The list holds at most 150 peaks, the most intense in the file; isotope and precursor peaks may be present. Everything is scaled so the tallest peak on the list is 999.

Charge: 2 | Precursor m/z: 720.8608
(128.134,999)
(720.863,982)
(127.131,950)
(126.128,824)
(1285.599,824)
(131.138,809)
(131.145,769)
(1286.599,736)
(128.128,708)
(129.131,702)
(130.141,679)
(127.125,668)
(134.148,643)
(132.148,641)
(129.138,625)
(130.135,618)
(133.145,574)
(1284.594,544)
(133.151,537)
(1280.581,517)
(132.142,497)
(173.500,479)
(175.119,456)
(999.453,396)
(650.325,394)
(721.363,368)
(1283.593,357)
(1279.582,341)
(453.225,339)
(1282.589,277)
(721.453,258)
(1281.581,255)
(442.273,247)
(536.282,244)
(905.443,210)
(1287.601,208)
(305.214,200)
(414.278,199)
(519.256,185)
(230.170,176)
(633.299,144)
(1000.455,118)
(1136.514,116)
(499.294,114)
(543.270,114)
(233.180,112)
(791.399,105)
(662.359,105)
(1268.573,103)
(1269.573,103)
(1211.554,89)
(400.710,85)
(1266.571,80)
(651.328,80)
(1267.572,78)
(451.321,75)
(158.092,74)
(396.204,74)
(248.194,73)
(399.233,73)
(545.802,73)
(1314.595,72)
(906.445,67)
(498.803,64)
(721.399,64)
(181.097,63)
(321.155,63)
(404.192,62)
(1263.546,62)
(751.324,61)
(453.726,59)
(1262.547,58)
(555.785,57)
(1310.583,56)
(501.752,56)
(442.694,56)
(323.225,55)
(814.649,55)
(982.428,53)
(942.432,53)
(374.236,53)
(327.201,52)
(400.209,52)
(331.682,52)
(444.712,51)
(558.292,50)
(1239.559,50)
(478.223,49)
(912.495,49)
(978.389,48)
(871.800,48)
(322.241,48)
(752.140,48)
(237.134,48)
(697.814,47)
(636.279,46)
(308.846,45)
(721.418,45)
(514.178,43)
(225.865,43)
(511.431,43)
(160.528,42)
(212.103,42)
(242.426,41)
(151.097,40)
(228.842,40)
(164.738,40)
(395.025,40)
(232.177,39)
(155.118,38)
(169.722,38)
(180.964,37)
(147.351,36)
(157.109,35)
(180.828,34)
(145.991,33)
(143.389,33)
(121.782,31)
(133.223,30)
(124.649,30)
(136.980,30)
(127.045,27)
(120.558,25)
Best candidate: (tmtpro)-HGYENPTYR
Posterior probability: 99%
Modifications: a TMTpro tag on the N-terminus | Mass error: -3.3 ppm | Explained intensity: 66% | Cleavages seen: 7 of 8 | Organism: Rattus norvegicus | Measured neutral mass: 1439.707 Da
Annotation: 175.119 (y1) | 536.282 (y4) | 650.325 (y5) | 942.432 (y7) | 999.453 (y8) | 442.273 (b1) | 499.294 (b2) | 662.359 (b3) | 791.399 (b4) | 396.204 (b4++) | 905.443 (b5) | 453.225 (b5++) | 501.752 (b6++) | 157.109 (y1-H2O) | 158.092 (y1-NH3) | 321.155 (y2-NH3) | 519.256 (y4-NH3) | 633.299 (y5-NH3) | 982.428 (y8-NH3) | 444.712 (b5-NH3++) | 543.270 (b7-H2O++) | 414.278 (a1) | 720.863 (precursor++) | 305.214 (intact tag) | 126.128 (reporter) | 127.125 (reporter) | 127.131 (reporter) | 128.128 (reporter) | 128.134 (reporter) | 129.131 (reporter) | 129.138 (reporter) | 130.135 (reporter) | 130.141 (reporter) | 131.138 (reporter) | 131.145 (reporter) | 132.142 (reporter) | 132.148 (reporter) | 133.145 (reporter) | 133.151 (reporter) | 134.148 (reporter) | 453.726 (b5++ isotope) | 651.328 (y5 isotope) | 721.363 (precursor++ isotope) | 906.445 (b5 isotope) | 1000.455 (y8 isotope)

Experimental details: The sample analysed here came from Rattus norvegicus. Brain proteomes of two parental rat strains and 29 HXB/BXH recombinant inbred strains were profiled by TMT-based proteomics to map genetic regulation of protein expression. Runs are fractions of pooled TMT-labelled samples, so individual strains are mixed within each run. Conditions of this sample: material: whole brain. The protein sample was treated with trypsin for digestion. Precursors were fragmented using HCD; instrument: Orbitrap Fusion.